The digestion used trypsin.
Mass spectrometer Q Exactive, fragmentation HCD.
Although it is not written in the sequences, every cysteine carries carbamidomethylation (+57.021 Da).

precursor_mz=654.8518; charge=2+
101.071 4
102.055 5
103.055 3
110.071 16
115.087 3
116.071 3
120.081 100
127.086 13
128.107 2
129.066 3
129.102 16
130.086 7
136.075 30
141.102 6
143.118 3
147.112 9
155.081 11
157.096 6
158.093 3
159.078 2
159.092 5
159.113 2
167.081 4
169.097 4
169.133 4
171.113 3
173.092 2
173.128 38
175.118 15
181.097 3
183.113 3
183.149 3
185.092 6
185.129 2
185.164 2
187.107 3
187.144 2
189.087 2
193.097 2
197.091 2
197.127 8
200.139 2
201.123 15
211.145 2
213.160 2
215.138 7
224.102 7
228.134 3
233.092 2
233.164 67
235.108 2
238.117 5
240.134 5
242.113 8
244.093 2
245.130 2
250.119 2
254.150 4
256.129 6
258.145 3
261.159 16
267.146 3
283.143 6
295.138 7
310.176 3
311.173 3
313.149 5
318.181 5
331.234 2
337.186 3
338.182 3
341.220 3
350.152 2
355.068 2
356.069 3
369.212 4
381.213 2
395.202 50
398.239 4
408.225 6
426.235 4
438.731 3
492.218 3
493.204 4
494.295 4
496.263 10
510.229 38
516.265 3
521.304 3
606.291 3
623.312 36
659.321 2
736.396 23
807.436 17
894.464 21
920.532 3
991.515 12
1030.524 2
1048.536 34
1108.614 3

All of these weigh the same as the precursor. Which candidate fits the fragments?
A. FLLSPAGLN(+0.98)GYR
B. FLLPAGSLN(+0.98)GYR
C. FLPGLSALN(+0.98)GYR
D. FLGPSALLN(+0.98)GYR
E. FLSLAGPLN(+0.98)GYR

D, FLGPSALLN(+0.98)GYR. b and y ions matched to peaks: 7 for A, 7 for B, 8 for C, 13 for D and 7 for E.

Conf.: firm
Fragment assignments: 120.081: imm(F), 127.086: internal GP-CO, 136.075: imm(Y), 143.118: internal LG-CO, 155.081: internal GP, 157.096: internal PS-CO, 158.093: y1-NH3, 167.081: internal PS-H2O, 171.113: internal LG, 175.118: y1, 185.092: internal PS, 185.129: internal AL, 224.102: internal GPS-H2O, 233.164: a2, 238.117: internal PSA-H2O, 242.113: internal GPS, 256.129: internal PSA, 261.159: b2, 313.149: internal GPSA, 318.181: b3, 338.182: y2, 369.212: internal PSAL, 395.202: y3, 438.731: y8-H2O²⁺, 492.218: y4-H2O, 493.204: y4-NH3, 496.263: y9²⁺, 510.229: y4, 606.291: y5-NH3, 623.312: y5, 736.396: y6, 807.436: y7, 894.464: y8, 991.515: y9, 1030.524: y10-H2O, 1048.536: y10